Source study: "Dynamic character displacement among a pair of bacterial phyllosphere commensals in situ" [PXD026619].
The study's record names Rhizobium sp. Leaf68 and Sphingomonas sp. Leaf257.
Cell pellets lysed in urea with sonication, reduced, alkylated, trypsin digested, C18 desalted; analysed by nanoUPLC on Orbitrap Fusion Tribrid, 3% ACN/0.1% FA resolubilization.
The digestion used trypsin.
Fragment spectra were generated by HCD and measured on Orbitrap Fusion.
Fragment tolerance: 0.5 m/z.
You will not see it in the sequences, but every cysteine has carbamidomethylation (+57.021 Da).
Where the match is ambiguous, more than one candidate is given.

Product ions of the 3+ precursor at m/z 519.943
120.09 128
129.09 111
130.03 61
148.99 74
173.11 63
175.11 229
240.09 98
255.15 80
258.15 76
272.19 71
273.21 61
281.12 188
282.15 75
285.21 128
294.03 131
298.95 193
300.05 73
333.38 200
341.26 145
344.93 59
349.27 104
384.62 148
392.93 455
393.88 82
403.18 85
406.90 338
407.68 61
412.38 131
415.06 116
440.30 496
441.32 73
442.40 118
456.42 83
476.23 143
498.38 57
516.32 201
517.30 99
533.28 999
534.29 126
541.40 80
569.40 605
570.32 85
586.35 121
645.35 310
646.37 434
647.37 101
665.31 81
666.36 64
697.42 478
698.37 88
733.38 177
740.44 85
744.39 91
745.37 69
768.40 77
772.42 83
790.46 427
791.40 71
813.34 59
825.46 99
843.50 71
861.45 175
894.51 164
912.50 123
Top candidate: RLAVEQAGSIGWDR, very strong
Chemical formula: C67H108N22O21; Theoretical neutral mass: 1556.8059 Da; Explained intensity: 60%; Bonds covered: 10 of 13; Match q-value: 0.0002; Neutral mass: 1556.807 Da; Order not shown by the fragments: R1-A3, W12-D13
Annotated peaks: 533.28: y4+ | 569.40: b5+ | 440.30: b4+ | 697.42: b6+ | 646.37: y5+ | 790.46: y7+ | 175.11: y1+ | 733.38: y6+ | 861.45: y8+ | 894.51: b9-H2O+ | 384.62: b7++ | 341.26: b3+ | 476.23: y3+ | 412.38: a4+ | 285.21: b5++ | 534.29: y4+ M+1 | 912.50: b9+ | 129.09: a1+ | 349.27: b6++ | 647.37: y5+ M+1 | 825.46: b8+ | 698.37: b6+ M+1 | 570.32: b5+ M+1 | 772.42: y7-H2O+ | 541.40: a5+ | 768.40: b7+ | 441.32: b4+ M+1 | 843.50: y8-H2O+ | 791.40: y7+ M+1 | 272.19: y2-H2O+